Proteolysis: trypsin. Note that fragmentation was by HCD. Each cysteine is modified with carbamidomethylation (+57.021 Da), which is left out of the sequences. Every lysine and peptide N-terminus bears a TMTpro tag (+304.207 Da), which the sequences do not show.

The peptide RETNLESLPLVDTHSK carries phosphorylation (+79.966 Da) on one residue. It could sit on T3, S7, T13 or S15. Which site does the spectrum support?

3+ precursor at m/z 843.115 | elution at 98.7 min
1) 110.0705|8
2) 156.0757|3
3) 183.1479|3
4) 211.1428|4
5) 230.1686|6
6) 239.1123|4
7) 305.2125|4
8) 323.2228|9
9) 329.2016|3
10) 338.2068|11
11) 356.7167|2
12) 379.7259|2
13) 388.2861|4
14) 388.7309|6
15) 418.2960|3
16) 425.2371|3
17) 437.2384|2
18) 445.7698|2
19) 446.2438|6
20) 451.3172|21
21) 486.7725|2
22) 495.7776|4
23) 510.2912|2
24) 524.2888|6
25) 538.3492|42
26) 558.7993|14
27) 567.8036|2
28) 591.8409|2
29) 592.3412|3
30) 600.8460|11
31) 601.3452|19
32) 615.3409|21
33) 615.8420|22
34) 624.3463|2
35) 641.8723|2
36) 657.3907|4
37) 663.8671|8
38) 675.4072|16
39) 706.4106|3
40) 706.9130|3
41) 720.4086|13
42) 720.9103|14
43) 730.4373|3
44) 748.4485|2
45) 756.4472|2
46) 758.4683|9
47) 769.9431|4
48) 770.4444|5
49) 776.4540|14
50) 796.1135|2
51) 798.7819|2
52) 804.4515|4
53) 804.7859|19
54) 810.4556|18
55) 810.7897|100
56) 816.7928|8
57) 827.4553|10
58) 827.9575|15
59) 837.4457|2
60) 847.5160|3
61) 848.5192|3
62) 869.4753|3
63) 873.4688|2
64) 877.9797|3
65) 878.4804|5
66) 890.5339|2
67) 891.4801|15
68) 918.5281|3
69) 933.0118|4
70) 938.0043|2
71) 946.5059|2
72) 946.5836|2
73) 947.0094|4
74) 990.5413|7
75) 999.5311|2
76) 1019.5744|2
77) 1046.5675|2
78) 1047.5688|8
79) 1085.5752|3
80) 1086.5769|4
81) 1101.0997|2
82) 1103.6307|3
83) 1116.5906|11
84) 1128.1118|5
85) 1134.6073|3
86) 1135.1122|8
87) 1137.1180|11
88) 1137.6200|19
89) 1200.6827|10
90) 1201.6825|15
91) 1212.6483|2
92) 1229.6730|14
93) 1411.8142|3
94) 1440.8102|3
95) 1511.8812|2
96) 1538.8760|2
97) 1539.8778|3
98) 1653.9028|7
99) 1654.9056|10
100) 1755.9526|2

Modified at S7: RETNLES[Phospho]LPLVDTHSK. It is S7, and not T3, that fits b(6)^2 at 524.2888, b(5) at 918.5281 and b(6) at 1047.5688. A modification at S7 accounts for y(8)^2 at 600.8460, y(4) at 776.4540 and y(5) at 891.4801, whereas one at T13 does not. Putting the modification on S7 matches y(2) at 538.3492, y(3) at 675.4072 and y(5) at 891.4801; putting it on S15 does not.

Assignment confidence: very strong, 99%
Peak identities:
538.35 y(2)
615.84 b(8)-H3PO4^2+i
451.32 y(1)
615.34 b(8)-H3PO4^2
810.46 precursor-H3PO4^3
675.41 y(3)
891.48 y(5)
827.96 b(12)-H3PO4^2+i
1229.67 b(8)-H3PO4
776.45 y(4)
558.80 b(7)-H3PO4^2
720.91 b(10)-H3PO4^2+i
720.41 b(10)-H3PO4^2
600.85 y(8)^2
1116.59 b(7)-H3PO4
338.21 y(3)^2
1654.91 b(12)-H3PO4+i
827.46 b(12)-H3PO4^2
1200.68 y(8)
663.87 b(9)-H3PO4^2
110.07 immonium H
1047.57 b(6)
990.54 y(6)
1653.90 b(12)-H3PO4
388.73 y(4)^2
524.29 b(6)^2
446.24 y(5)^2
878.48 b(13)-H3PO4^2+i
770.44 b(11)-H3PO4^2+i
769.94 b(11)-H3PO4^2
657.39 y(9)^2
239.11 int TH
211.14 int LP
305.21 tag ion
495.78 y(6)^2
947.01 b(14)-H3PO4^2+i
329.20 y(3)-H2O^2
592.34 y(8)-H2O^2+i
1539.88 b(11)-H3PO4+i
425.24 int PLVD
183.15 int LP-CO
877.98 b(13)-H3PO4^2
918.53 b(5)
1103.63 y(7)
591.84 y(8)-H2O^2
379.73 y(4)-H2O^2
1538.88 b(11)-H3PO4
837.45 precursor-NH3^3
437.24 y(5)-H2O^2
890.53 a(5)
1019.57 a(6)
486.77 y(6)-H2O^2
946.51 b(14)-H3PO4^2
873.47 y(5)-H2O